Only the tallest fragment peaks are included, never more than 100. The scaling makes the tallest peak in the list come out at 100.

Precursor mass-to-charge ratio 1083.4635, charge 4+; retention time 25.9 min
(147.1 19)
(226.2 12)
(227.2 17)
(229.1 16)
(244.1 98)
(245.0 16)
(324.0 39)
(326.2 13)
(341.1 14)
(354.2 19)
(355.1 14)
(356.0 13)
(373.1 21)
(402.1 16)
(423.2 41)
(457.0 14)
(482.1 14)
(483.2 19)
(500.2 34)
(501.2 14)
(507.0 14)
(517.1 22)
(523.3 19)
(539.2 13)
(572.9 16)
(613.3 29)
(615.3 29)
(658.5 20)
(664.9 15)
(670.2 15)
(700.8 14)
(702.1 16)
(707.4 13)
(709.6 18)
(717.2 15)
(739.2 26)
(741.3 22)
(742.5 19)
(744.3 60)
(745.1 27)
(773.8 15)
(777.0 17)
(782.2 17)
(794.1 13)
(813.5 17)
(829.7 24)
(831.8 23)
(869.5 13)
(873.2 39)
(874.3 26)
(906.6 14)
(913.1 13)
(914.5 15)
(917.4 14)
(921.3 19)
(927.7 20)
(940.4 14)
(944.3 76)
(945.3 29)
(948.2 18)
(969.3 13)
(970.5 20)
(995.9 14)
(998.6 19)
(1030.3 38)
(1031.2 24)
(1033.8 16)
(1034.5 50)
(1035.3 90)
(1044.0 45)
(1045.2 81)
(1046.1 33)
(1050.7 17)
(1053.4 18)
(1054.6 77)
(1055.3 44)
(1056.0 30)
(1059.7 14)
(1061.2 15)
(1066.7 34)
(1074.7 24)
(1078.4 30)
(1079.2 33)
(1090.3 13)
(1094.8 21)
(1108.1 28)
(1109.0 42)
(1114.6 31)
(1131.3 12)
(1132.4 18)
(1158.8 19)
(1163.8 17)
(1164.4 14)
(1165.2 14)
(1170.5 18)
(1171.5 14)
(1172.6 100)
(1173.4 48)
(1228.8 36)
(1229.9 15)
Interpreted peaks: 147.1 y1, 244.1 y2, 500.2 y4, 615.3 y5, 873.2 y7, 944.3 y8, 523.3 y9^2, 1132.4 y10, 324.0 b3, 423.2 b4, 1030.3 b10, 1044.0 b19^2, 1172.6 b21^2, 1228.8 b22^2, 354.2 y3-H2O, 483.2 y4-NH3, 744.3 y6 or b7, 1079.2 prec-H2O^4, 501.2 y4 isotope, 874.3 y7 isotope, 945.3 y8 isotope, 1031.2 b10 isotope
Sequences that fit:
#1 DAHVSFSGNDPLDDDRDDDEQLIIDDGNDSTAEEDQQPK (0.90)
Mods: none
Molecular formula: C175H264N50O79
Monoisotopic mass: 4329.8178 Da
Intensity explained: 33%
Cleavages seen: 14 of 38
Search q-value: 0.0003
Neutral mass: 4329.825 Da

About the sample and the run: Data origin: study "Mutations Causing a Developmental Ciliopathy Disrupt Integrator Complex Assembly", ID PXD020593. Organisms in this study: Drosophila melanogaster and Homo sapiens. Sample details: strain: S2. Protein digestion was performed with trypsin. Data acquired on Orbitrap Fusion. Fragment masses are of low resolution, good to about 0.5 m/z.